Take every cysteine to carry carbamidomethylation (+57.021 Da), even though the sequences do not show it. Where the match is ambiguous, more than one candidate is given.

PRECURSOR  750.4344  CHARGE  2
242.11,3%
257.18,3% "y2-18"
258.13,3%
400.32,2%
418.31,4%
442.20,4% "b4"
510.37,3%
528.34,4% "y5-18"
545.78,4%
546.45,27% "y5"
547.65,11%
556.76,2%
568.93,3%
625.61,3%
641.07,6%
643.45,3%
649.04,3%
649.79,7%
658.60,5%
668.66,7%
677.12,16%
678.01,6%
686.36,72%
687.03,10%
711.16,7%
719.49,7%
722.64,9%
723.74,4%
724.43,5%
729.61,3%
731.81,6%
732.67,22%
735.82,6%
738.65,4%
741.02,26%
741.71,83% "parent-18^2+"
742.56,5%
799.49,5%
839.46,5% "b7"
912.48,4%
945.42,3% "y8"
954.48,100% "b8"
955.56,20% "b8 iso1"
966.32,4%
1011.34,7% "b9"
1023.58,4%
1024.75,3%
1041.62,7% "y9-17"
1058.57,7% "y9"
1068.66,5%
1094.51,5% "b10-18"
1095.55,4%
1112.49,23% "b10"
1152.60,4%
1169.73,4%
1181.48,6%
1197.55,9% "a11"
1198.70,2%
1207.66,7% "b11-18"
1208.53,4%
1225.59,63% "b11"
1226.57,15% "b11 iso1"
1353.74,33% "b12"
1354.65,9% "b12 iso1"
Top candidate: AIQELRQDGTLKK (very high, 99%)
Modified residues: none
Monoisotopic mass: 1498.8467 Da
Precursor mass error: +5.0 ppm
Intensity explained: 57%
Bond coverage: 8 of 12
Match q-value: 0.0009
Protein match: Cystathionine ABC transporter, substrate binding protein (lp_3214, F9UTB8)
Position in protein: 246-258
Taxon: Lactiplantibacillus plantarum
Neutral mass: 1498.854 Da

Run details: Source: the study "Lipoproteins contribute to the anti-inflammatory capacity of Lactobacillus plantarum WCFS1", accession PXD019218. Sampled organism(s): Lactiplantibacillus plantarum WCFS1. Conditions of this sample: strain: WCFS1; material: culture supernatant proteins; medium: chemically defined medium; extract: TCA precipitation, SDS-PAGE gel slices; genotype: lgt deletion mutant; fraction: gel slice 5. The sample was digested using trypsin. Acquisition: CID on LTQ Orbitrap. Fragments were measured at unit resolution, so match them within 0.5 m/z.